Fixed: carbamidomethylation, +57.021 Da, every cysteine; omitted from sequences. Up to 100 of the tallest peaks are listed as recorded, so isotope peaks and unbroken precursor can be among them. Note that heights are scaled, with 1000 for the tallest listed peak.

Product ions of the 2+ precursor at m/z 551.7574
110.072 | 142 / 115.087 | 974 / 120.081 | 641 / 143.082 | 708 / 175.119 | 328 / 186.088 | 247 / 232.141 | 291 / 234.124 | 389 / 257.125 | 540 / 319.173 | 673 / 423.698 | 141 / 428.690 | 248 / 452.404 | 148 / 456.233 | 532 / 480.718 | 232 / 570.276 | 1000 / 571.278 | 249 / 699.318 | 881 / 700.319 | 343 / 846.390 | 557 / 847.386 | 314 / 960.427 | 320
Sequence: AANFENHSGR (firm)
Modifications: none
Bonds covered: 8 of 9
From protein: Vinculin (VCL, A0A9L0RX02)
Order not fixed by the main ion series: none
Peak annotations: 110.072 = Imm-H; 115.087 = a2; 120.081 = Imm-F; 143.082 = b2; 175.119 = y1; 186.088 = int(AN); 232.141 = y2; 257.125 = b3; 319.173 = y3; 423.698 = y7^2; 456.233 = y4; 480.718 = y8^2; 570.276 = y5; 571.278 = y5 13C; 699.318 = y6; 700.319 = y6 13C; 846.390 = y7; 847.386 = y7 13C; 960.427 = y8

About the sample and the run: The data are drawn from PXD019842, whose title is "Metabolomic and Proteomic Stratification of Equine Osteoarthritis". Source species: Equus caballus. Recorded for this sample: material: synovial fluid; extract: ProteoMiner depleted. Proteolytic enzyme: trypsin. Data acquired on Q Exactive.